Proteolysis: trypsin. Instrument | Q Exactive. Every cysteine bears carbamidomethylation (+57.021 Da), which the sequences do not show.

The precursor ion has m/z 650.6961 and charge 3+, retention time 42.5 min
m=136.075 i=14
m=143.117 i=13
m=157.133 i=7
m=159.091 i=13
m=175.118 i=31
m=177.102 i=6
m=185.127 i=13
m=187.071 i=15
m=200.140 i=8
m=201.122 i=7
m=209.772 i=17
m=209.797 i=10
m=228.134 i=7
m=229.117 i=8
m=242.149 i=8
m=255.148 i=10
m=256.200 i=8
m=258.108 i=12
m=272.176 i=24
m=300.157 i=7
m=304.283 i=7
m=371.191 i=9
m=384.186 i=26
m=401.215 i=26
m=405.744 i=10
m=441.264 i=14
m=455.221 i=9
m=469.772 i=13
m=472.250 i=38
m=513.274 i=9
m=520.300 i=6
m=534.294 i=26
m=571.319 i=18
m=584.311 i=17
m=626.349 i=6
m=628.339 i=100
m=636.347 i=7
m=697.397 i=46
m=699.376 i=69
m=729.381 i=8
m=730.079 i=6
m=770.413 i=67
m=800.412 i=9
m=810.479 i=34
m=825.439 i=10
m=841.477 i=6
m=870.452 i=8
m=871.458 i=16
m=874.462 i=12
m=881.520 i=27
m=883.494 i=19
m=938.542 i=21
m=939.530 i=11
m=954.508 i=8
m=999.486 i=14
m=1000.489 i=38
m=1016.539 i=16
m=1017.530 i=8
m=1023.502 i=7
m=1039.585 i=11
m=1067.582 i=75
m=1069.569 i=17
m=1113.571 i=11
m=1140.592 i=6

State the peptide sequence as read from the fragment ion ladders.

The precursor appears at m/z 650.6961 with charge 3+; its neutral mass is 1949.066 Da.

y ladder, read from the C-terminal end, beginning with water plus a proton (19.018):
y1 175.118: +156.100 = R
y3 401.215: +226.097 = a gap that may be E + P (this step gives no order)
y4 472.250: +71.035 = A
y5 571.319: +99.069 = V
y6 628.339: +57.020 = G
y7 699.376: +71.037 = A
y8 770.413: +71.037 = A
y9 883.494: +113.081 = L/I
y ion 1069.569: +186.075 = a gap that may be W, or A + D, or E + G (this step gives no order)
y ion 1140.592: +71.023 = A
Taking the last y ion from MH+ leaves 809.48 = a gap (residues unknown)

The b series goes from the N-terminus, and its starting value is a proton (1.007):
b ion 513.274: +512.267 = a gap (residues unknown)
b ion 584.311: +71.037 = A
b ion 697.397: +113.086 = L/I
b ion 810.479: +113.082 = L/I
b ion 881.520: +71.041 = A
b ion 938.542: +57.022 = G
b ion 1067.582: +129.040 = E

So far the sequence reads <512.267>ALLAGELAAGVA<226.097>R, with masses in place of the unread parts. Leu and Ile weigh the same, so both are written L.

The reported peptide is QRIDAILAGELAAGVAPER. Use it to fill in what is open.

- QRID: calculated 512.271, observed 512.267
- PE: calculated 226.095, observed 226.097
Total: 1949.069 Da calculated, 1949.066 Da from the precursor.

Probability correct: 98%
Fragment ions: y1 (175.118) | y3 (401.215) | y4 (472.250) | y5 (571.319) | y6 (628.339) | y7 (699.376) | y8 (770.413) | y9 (883.494) | y11 (1069.569) | y12 (1140.592) | b4 (513.274) | b5 (584.311) | b6 (697.397) | b7 (810.479) | b7++ (405.744) | b8 (881.520) | b8++ (441.264) | b9 (938.542) | b9++ (469.772) | b10 (1067.582) | b10++ (534.294) | b12++ (626.349) | y3-NH3 (384.186) | y4-NH3 (455.221) | a10 (1039.585) | AI-CO internal (157.133) | AI internal (185.127) | DA internal (187.071) | ID-CO internal (201.122) | AGV internal (228.134) | ID internal (229.117) | LAG internal (242.149) | AGE internal (258.108) | LAGE internal (371.191)